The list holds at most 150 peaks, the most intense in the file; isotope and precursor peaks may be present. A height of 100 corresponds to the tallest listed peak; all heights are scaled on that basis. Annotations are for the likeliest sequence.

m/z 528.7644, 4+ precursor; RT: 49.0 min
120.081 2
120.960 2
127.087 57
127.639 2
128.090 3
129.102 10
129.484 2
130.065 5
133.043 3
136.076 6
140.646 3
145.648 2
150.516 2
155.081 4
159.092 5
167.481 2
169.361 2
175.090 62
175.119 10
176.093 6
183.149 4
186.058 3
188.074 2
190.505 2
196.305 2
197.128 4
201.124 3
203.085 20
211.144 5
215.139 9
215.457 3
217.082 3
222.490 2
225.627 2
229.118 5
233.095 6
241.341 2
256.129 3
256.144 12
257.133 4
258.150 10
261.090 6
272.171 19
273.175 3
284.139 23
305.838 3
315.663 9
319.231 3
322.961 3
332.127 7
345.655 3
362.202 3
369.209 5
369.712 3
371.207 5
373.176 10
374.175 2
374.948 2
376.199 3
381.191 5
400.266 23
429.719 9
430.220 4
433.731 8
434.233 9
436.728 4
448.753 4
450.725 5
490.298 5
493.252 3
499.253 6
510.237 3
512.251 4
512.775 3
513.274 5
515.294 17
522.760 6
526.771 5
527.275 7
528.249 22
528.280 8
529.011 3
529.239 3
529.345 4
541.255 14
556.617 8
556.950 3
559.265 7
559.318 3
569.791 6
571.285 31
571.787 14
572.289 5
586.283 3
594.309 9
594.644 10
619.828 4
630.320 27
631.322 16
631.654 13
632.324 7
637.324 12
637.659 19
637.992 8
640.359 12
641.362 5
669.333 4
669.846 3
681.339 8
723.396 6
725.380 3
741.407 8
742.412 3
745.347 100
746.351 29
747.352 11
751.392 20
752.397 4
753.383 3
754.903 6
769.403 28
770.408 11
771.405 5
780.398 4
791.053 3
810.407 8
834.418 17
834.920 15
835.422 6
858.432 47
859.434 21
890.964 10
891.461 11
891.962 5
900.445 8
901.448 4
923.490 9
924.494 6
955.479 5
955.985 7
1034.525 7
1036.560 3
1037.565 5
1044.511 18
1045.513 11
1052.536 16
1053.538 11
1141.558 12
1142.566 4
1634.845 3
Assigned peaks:
133.043 → imm. C(cam)
159.092 → imm. W
175.090 → a2
175.119 → y1
176.093 → a2 isotope
183.149 → internal PL-CO
201.124 → internal ID-CO
203.085 → b2
211.144 → internal PL
229.118 → internal ID
233.095 → internal ME-CO
256.144 → internal PW-CO
258.150 → y4²⁺
261.090 → internal ME
272.171 → y2
273.175 → y2 isotope
284.139 → internal PW
315.663 → y5²⁺
332.127 → b3
373.176 → y6²⁺
374.175 → internal MEL
381.191 → y9³⁺
400.266 → y3
429.719 → y7²⁺
430.220 → internal LC[Carbamidomethyl]R
512.251 → internal PWID
515.294 → y4
522.760 → y8²⁺
527.275 → internal LC[Carbamidomethyl]RP
556.617 → y13³⁺
556.950 → y13³⁺ isotope
559.265 → internal ELC[Carbamidomethyl]R
571.285 → y9²⁺
571.787 → y9²⁺ isotope
572.289 → y9²⁺ 2nd isotope
594.309 → y14³⁺
594.644 → y14³⁺ isotope
630.320 → y5
631.322 → y5 isotope
632.324 → y5 2nd isotope
637.324 → y15³⁺
637.659 → y15³⁺ isotope
637.992 → y15³⁺ 2nd isotope
745.347 → y6
746.351 → y6 isotope
747.352 → y6 2nd isotope
834.418 → y13²⁺
834.920 → y13²⁺ isotope
835.422 → y13²⁺ 2nd isotope
858.432 → y7
859.434 → y7 isotope
890.964 → y14²⁺
891.461 → y14²⁺ isotope
891.962 → y14²⁺ 2nd isotope
955.479 → y15²⁺
955.985 → y15²⁺ isotope
1044.511 → y8
1045.513 → y8 isotope
1141.558 → y9
1142.566 → y9 isotope
Proposed peptides:
  AMELC[Carbamidomethyl]RPLPWIDDDKPR [high]
Molecular formula: C92H146N26O27S2
Calculated mass: 2111.0292 Da
Explained intensity: 60%
Bonds covered: 12 of 16
Species: Escherichia coli
Observed mass: 2111.028 Da
Order taken from the database: A1-M2, C5-L8

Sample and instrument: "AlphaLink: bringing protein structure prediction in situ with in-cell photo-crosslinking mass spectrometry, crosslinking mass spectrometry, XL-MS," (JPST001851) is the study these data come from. Sample organism: Escherichia coli. Recorded for this sample: run type: fraction series; strain: K12; material: cells; treatment: photo-leucine labelling and in-cell UV crosslinking; dose: 0.75 mM photo-leucine; time: 22 h growth; medium: M9 minimal medium with 0.2% glucose; extract: membrane fraction, crosslinked peptides enriched by SCX and SEC; fraction: SCX20_SEC10. The proteins were cleaved with trypsin. Data were collected on Orbitrap Fusion Lumos.